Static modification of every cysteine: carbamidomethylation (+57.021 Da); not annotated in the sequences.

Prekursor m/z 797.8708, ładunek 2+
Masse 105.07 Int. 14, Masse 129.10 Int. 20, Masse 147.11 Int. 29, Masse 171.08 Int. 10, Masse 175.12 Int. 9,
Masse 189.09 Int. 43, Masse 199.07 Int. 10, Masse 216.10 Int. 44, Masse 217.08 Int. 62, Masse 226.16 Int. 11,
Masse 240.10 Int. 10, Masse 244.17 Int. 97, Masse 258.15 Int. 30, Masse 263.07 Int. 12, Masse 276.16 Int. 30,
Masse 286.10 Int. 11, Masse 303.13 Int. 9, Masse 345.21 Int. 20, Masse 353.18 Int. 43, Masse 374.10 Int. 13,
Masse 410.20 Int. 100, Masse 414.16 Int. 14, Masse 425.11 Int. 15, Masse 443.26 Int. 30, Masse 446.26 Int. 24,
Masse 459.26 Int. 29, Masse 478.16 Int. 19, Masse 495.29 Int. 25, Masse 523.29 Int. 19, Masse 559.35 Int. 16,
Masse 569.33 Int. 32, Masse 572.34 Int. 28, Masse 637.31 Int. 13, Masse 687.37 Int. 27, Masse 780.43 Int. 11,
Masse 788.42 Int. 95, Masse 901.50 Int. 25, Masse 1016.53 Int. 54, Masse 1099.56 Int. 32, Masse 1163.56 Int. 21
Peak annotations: 147.11: y(1) +K | 244.17: y(2) +P | 345.21: y(3) +T | 459.26: y(4) +N | 572.34: y(5) +I | 687.37: y(6) +D | 788.42: y(7) +T | 901.50: y(8) +I | 1016.53: y(9) +D | 1163.56: y(10) +M(+15.99) | 217.08: b(2) +SE | 129.10: y(1)-H2O | 226.16: y(2)-H2O | 1099.56: y(10)-CH4SO | 637.31: y(11)-H2O++ | 199.07: b(2)-H2O | 286.10: b(3)-H2O | 414.16: b(4)-H2O | 189.09: a(2) | 216.10: SQ internal | 263.07: M(+15.99)D internal | 478.16: SQM(+15.99)D internal
Likeliest peptide: SESQM(+15.99)DITDINTPK
Chance of being right: 0.99
Formula: C64H107N17O28S | Precursor mass error: +4.9 ppm | Bonds covered: 11 of 13 | Residues the ladder does not order: S1-E2, S3-Q4

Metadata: The sample originates from Homo sapiens. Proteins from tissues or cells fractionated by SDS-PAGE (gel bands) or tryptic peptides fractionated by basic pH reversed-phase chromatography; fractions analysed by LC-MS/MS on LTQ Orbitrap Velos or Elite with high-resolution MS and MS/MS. Recorded for this sample: clinical group: histologically normal; time: adult; material: kidney; extract: basic reversed-phase peptide fractionation; method: basic reversed-phase fractionation, LTQ Orbitrap Velos; fraction: 22. The sample was digested using trypsin. Ions fragmented via HCD.